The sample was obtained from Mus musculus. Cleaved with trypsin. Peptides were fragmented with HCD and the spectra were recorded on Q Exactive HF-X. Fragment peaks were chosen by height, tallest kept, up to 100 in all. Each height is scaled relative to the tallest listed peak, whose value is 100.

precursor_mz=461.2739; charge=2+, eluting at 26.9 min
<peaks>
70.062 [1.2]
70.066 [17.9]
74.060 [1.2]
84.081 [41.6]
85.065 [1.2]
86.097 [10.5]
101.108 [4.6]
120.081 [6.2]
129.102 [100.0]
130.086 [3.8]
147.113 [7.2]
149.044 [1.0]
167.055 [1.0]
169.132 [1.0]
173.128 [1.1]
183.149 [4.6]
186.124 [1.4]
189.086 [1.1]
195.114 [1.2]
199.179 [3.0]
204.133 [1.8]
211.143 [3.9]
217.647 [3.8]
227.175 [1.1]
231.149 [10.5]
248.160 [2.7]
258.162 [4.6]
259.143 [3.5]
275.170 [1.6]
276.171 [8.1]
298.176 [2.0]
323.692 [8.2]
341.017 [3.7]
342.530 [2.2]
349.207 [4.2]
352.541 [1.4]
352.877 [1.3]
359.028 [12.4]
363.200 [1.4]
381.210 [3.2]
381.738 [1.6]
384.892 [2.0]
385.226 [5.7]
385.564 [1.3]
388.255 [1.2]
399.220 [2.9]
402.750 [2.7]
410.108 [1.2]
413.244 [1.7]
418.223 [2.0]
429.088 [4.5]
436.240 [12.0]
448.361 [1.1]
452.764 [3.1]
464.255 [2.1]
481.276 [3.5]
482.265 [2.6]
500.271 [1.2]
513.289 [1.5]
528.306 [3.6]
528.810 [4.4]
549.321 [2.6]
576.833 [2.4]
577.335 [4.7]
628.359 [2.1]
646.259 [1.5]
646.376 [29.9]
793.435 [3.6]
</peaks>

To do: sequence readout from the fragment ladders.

The 2+ precursor ion, m/z 461.2739, has neutral mass 920.533 Da.

y series, read from the C-terminus, beginning at water plus a proton (19.018):
y1 147.113: +128.095 = K
y2 248.160: +101.047 = T
y3 349.207: +101.047 = T
y4 436.240: +87.033 = S
y5 549.321: +113.081 = L/I
y6 646.376: +97.055 = P
y7 793.435: +147.059 = F
MH+ minus the last y ion: 128.11 = K

Calculated mass 920.533 Da; matched peptide KFPISTTK. Telling L from I takes more than these masses.

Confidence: 0.99
Interpreted peaks: imm(P) = 70.066, imm(T) = 74.060, imm(K-NH3) = 84.081, imm(L/I) = 86.097, a1+ = 101.108, imm(F) = 120.081, y1-H2O+ = 129.102, y1-NH3+ = 130.086, y1+ = 147.113, y2+ = 248.160, b2-H2O+ = 258.162, b2-NH3+ = 259.143, b2+ = 276.171, internal-PIS = 298.176, y6++ = 323.692, y3+ = 349.207, internal-PIST = 399.220, y4-H2O+ = 418.223, y4+ = 436.240, precursor-NH3++ = 452.764, internal-PISTT = 500.271, y5+ = 549.321, y6-H2O+ = 628.359, y6+ = 646.376, y7+ = 793.435